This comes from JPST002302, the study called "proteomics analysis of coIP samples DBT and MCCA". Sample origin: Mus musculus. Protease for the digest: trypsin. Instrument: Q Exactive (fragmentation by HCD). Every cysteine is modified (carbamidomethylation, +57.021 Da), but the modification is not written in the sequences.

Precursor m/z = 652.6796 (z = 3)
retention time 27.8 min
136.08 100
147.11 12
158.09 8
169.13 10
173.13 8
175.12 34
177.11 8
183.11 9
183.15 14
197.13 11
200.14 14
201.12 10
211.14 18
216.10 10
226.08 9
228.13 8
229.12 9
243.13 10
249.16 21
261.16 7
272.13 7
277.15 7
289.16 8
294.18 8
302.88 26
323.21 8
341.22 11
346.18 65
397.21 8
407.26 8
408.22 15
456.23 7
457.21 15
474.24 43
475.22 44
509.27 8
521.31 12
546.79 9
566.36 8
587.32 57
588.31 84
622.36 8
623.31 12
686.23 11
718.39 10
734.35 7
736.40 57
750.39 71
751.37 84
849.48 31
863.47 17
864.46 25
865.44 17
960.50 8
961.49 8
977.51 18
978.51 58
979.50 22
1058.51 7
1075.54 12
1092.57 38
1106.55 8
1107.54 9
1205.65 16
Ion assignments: 136.08 is imm Y | 158.09 is y1-NH3 | 169.13 is int PV-CO | 175.12 is y1 | 183.15 is a2 | 197.13 is int PV | 200.14 is int NL-CO | 211.14 is b2 | 216.10 is int NT | 228.13 is int NL | 243.13 is int LE | 249.16 is int LY-CO | 272.13 is y2-NH3 | 277.15 is int LY | 289.16 is y2 | 294.18 is int PPV | 346.18 is y3 | 407.26 is b4 | 408.22 is int PPVN | 456.23 is y4-H2O | 457.21 is y4-NH3 | 474.24 is y4 | 509.27 is int PPVNT | 521.31 is b5 | 587.32 is y5 | 622.36 is b6 | 623.31 is int PPVNTN | 718.39 is b7-H2O | 736.40 is b7 | 750.39 is y6 | 849.48 is b8 | 863.47 is y7 | 961.49 is b9-NH3 | 977.51 is y8 | 978.51 is y8 isotope | 1075.54 is b10-NH3 | 1092.57 is b10 | 1106.55 is y9 | 1205.65 is b11
Proposed sequence: IPPVNTNLENLYLQGNR via the M+1 peak (prob. 0.90)
PTMs: none
Chemical formula: C86H139N25O27
Explained intensity: 66%
Stretches of unproven order: I1-P2, P3-V4